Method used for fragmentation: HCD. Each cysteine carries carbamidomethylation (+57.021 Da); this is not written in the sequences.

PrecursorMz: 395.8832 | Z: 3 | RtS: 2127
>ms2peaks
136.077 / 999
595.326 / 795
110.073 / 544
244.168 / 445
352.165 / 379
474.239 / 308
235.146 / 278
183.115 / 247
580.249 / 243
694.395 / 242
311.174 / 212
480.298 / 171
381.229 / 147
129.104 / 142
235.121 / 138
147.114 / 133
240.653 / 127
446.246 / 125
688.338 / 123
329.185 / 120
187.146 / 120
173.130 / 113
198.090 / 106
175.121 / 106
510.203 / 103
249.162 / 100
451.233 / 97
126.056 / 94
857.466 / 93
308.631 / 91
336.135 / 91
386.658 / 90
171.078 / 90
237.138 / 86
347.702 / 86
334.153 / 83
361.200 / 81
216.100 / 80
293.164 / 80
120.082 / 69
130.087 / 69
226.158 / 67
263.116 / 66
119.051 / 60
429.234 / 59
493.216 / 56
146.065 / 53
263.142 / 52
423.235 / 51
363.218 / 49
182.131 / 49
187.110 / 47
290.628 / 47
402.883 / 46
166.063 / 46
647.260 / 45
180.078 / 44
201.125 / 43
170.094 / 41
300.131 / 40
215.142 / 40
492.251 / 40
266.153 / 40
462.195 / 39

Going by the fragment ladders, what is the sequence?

From precursor m/z 395.8832 and charge 3+, the neutral mass comes to 1184.628 Da.

y series from the C-terminal end, starting value H2O + H+ (19.018):
y1 147.114: +128.096 = K
y2 244.168: +97.054 = P
y3 381.229: +137.061 = H
y4 480.298: +99.069 = V
y5 595.326: +115.028 = D
y6 694.395: +99.069 = V
y7 857.466: +163.071 = Y
What remains between the final y ion and the whole peptide (MH+)? 328.17 = a gap of unknown composition

b ions read from the N-terminal end; the starting point is a proton (1.007):
b2 216.100: +215.093 = a gap that could be N + T, or Q + S
b3 329.185: +113.085 = L/I
b4 492.251: +163.066 = Y

That gives {215.093}LYVDVHPK; these steps do not settle the rest. L = Leu or Ile.

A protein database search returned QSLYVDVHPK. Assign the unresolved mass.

QS accounts for the 215.093 gap (calc. 215.091).
The peptide's calculated mass is 1184.619 Da.

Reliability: 99%
Assignments:
- y1, 147.114
- y2, 244.168
- y3, 381.229
- y4, 480.298
- y4++, 240.653
- y5, 595.326
- y6, 694.395
- y6++, 347.702
- y7, 857.466
- y7++, 429.234
- b2, 216.100
- b3, 329.185
- b4, 492.251
- y1-H2O, 129.104
- y1-NH3, 130.087
- y2-H2O, 226.158
- y3-H2O, 363.218
- b2-H2O, 198.090
- b3-H2O, 311.174
- b4-H2O, 474.239
- b6-H2O, 688.338
- int. SL-CO, 173.130
- int. SL-H2O, 183.115
- int. SL, 201.125
- int. HP, 235.121
- int. YV-CO, 235.146
- int. VH, 237.138
- int. YV, 263.142
- int. DVH, 352.165
- int. VDVH, 451.233
- H immonium, 110.073
- Y immonium, 136.077